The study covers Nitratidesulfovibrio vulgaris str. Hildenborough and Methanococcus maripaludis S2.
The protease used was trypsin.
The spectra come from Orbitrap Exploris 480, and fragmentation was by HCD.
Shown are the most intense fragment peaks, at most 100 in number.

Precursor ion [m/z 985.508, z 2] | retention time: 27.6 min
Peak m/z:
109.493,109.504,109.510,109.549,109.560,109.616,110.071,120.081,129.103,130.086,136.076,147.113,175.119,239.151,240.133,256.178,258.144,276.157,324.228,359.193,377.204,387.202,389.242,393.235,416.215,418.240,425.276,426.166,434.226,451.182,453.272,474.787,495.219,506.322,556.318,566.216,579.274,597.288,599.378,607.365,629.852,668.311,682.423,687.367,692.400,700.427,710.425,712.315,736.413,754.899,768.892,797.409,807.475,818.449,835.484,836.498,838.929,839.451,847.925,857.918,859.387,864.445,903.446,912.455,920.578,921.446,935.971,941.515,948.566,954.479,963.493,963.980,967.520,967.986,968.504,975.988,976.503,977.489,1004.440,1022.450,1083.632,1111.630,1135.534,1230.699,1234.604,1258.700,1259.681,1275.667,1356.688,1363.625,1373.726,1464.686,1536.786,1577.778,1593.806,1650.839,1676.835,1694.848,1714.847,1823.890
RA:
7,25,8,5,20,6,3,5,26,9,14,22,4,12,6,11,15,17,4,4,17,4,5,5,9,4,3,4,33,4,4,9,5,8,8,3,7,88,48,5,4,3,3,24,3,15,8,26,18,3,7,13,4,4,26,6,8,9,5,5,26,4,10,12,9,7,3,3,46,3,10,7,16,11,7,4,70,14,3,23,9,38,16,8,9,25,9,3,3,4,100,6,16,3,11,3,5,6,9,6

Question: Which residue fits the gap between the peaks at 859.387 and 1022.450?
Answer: gap=163.063; residue=tyrosine (Y); residue mass=163.063

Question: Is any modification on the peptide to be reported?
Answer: Nope.

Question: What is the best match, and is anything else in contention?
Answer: VRHLTEVLYFDYGTEK
Match confidence: very high
Competing matches: -

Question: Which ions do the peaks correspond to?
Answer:
110.071	immonium H
120.081	immonium F
129.103	y1-H2O
130.086	y1-NH3
136.076	immonium Y
147.113	y1
239.151	b2-NH3
256.178	b2
258.144	y2-H2O
276.157	y2
359.193	y3-H2O
377.204	y3
393.235	b3
416.215	y4-H2O
426.166	int(YFD)
434.226	y4
451.182	int(YGTE)
474.787	b8 2+
506.322	b4
556.318	b9 2+
579.274	y5-H2O
597.288	y5
607.365	b5
629.852	b10 2+
687.367	b11 2+
712.315	y6
736.413	b6
768.892	b12 2+
797.409	b13 2+
818.449	b7-NH3
835.484	b7
838.929	b14-H2O 2+
847.925	b14 2+
857.918	y14 2+
859.387	y7
903.446	b15-H2O 2+
912.455	b15 2+
935.971	y15 2+
948.566	b8
976.503	prec-H2O 2+
1004.440	y8-H2O
1022.450	y8
1083.632	a9
1111.630	b9
1135.534	y9
1230.699	a10
1234.604	y10
1258.700	b10
1356.688	b11-NH3
1373.726	b11
1464.686	y12
1536.786	b12
1577.778	y13
1593.806	b13
1676.835	b14-H2O
1694.848	b14
1714.847	y14
1823.890	b15

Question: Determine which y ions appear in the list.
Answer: y1, y2, y3, y4, y5, y6, y7, y8, y9, y10, y12, y13, y14 and y15.

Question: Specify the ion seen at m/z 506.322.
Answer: The peak at m/z 506.322 comes from b4, that is, the first 4 residues (VRHL), charge 1+.

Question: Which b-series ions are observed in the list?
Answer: b2, b3, b4, b5, b6, b7, b8, b9, b10, b11, b12, b13, b14 and b15.